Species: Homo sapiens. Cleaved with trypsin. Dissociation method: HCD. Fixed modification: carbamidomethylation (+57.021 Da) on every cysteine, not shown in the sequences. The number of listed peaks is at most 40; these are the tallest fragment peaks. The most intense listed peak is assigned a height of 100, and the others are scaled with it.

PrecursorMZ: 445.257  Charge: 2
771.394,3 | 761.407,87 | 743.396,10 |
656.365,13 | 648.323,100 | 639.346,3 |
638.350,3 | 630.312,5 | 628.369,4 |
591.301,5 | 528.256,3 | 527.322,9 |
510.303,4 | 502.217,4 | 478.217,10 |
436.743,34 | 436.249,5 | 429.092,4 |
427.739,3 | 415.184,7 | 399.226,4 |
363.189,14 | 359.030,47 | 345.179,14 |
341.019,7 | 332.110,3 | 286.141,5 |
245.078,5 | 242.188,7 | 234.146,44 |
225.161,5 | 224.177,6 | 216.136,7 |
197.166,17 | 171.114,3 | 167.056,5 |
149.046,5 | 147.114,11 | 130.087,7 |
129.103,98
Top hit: KLGLDESK
Confidence: 99%
Elemental formula: C38H68N10O14
Share of listed intensity explained: 83%
Cleavages seen: 7 of 7
Precursor neutral mass: 888.499 Da
Explained peaks:
  147.114 y1
  234.146 y2
  363.189 y3
  478.217 y4
  591.301 y5
  648.323 y6
  761.407 y7
  242.188 b2
  527.322 b5
  656.365 b6
  743.396 b7
  129.103 y1-H2O
  130.087 y1-NH3
  216.136 y2-H2O
  345.179 y3-H2O
  630.312 y6-H2O
  224.177 b2-H2O
  225.161 b2-NH3
  638.350 b6-H2O
  628.369 a6
  436.249 precursor-H2O(2+)
  436.743 precursor-NH3(2+)
  171.114 internal LG
  245.078 internal DE
  286.141 internal GLD
  332.110 internal DES
  399.226 internal LGLD
  415.184 internal GLDE